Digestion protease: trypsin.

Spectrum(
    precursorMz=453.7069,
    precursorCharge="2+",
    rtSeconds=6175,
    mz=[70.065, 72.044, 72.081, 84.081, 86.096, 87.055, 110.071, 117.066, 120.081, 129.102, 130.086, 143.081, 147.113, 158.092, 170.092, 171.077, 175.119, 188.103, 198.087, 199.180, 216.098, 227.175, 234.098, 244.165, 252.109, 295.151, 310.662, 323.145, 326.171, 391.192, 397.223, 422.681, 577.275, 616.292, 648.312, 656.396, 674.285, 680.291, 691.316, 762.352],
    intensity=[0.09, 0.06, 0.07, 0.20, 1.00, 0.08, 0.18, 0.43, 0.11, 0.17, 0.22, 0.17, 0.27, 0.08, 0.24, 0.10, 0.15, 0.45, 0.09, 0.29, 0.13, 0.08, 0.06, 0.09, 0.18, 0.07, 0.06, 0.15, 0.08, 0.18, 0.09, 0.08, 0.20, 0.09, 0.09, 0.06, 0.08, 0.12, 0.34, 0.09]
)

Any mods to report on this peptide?
Yes, this peptide carries carbamidomethylation on the N-terminus.

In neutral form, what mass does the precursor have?
The m/z less the proton mass (1.00728), all multiplied by 2, is 905.399 Da.

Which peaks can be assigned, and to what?
175.119 → y_1+ +R
391.192 → y_3+ +SE
577.275 → y_4+ +W
691.316 → y_5+ +N
762.352 → y_6+ +A
216.098 → b_2+ +(cam)-SA
158.092 → y_1-NH3+
674.285 → y_5-NH3+
198.087 → b_2-H2O+
117.066 → a_1+
188.103 → a_2+
87.055 → imm. N

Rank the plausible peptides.
(cam)-SANWSER
Match probability: 0.85

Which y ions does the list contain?
y1, y3, y4, y5 and y6.

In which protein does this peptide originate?
NADH-quinone oxidoreductase (DD776_06975, A0A438YY51, Helicobacter pylori), residues 140 to 146 (shared; other genes: 30).

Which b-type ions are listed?
b2.